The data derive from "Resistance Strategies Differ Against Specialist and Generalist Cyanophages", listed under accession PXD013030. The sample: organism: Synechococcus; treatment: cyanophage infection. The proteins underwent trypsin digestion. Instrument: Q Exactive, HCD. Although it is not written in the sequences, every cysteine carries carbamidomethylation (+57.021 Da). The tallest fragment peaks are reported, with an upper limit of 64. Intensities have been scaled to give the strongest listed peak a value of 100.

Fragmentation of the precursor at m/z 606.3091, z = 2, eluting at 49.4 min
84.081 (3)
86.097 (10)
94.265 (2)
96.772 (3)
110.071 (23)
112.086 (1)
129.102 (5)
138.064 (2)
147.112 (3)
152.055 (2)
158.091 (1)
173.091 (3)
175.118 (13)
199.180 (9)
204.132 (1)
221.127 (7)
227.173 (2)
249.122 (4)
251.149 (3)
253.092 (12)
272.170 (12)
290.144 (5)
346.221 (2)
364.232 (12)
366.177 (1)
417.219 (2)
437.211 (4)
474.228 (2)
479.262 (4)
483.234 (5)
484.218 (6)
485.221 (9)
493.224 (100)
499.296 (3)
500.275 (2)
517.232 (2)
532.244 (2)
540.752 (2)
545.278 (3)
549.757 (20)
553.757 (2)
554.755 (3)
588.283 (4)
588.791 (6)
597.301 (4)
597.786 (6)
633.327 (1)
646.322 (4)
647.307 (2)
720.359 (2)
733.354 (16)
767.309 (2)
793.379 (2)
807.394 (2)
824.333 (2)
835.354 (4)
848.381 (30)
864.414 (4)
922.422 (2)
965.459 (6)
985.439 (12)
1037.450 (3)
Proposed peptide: LLHDSTQNQR
Conf.: 0.99
Modifications: none | Molecular formula: C49H82N18O18 | Precursor mass error: -1.5 ppm | Matched intensity: 64% | Cleavages seen: 7 of 9 | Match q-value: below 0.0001 | Precursor neutral mass: 1210.604 Da
Peak identities: [(86.097, "imm(L/I)"), (110.071, "imm(H)"), (112.086, "imm(R-NH3)"), (158.091, "y1-NH3"), (175.118, "y1"), (199.180, "a2"), (227.173, "b2"), (251.149, "int LH"), (253.092, "int HD"), (346.221, "b3-H2O"), (364.232, "b3"), (366.177, "int LHD"), (417.219, "y3"), (479.262, "b4"), (484.218, "y8-H2O^2"), (493.224, "y8^2"), (545.278, "y4"), (597.301, "p-H2O^2"), (646.322, "y5"), (733.354, "y6"), (848.381, "y7"), (985.439, "y8")]